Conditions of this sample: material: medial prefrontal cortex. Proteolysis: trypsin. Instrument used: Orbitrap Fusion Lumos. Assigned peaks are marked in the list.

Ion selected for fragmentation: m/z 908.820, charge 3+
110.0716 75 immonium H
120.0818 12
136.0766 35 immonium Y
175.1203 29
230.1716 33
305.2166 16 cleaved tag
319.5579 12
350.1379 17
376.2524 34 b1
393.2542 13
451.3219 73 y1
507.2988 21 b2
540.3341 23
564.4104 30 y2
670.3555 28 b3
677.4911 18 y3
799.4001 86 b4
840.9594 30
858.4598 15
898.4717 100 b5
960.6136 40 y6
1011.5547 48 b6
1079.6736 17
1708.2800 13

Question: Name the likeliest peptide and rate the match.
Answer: (tmtpro)-AMYEVLPSHTC(cam)GNPGEILK(tmtpro)
Reliability: very strong, 99%
Alternatives: none

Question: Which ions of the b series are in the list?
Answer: b1, b2, b3, b4, b5 and b6.

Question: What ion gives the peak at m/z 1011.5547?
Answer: m/z: 1011.5547 | Ion: b6 | Description: the first 6 residues (AMYEVL), charge 1+

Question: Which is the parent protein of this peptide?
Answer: CUB and sushi domain-containing protein 1 (Csmd1, Q923L3), residues 135 to 153.

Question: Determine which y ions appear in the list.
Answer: y1, y2, y3 and y6.